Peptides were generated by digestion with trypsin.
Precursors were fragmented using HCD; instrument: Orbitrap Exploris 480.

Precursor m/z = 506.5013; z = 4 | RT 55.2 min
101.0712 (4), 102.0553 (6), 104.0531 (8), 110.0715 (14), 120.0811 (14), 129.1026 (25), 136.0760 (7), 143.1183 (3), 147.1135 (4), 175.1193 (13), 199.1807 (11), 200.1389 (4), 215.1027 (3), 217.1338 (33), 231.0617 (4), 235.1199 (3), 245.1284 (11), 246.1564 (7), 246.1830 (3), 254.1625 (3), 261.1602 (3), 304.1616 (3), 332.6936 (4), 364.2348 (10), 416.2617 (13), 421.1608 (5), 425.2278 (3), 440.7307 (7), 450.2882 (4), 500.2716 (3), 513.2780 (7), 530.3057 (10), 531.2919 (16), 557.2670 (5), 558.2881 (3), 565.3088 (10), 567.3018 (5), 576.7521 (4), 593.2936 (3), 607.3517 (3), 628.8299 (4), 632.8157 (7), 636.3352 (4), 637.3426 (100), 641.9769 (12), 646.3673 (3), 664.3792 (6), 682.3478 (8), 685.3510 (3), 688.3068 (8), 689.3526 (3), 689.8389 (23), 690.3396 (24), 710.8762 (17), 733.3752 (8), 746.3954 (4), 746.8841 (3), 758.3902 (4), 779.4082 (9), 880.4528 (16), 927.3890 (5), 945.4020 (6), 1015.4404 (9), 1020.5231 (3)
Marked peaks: [(175.1193, "y1"), (450.2882, "y3"), (565.3088, "y4"), (664.3792, "y5"), (332.6936, "y5²⁺"), (779.4082, "y6"), (880.4528, "y7"), (440.7307, "y7²⁺"), (682.3478, "y12²⁺"), (746.3954, "y13²⁺"), (641.9769, "y17³⁺"), (215.1027, "b2"), (217.1338, "y3-NH3²⁺"), (646.3673, "y5-H2O"), (102.0553, "immonium E"), (104.0531, "immonium M"), (120.0811, "immonium F")]
Matches:
  VN[+0.9840]DMAKPEASVTDVDFKR (95%)
Modifications: deamidation on N2; Formula: C86H139N23O31S; Precursor error: +1.6 ppm; Intensity explained: 28%; Bonds covered: 10 of 17; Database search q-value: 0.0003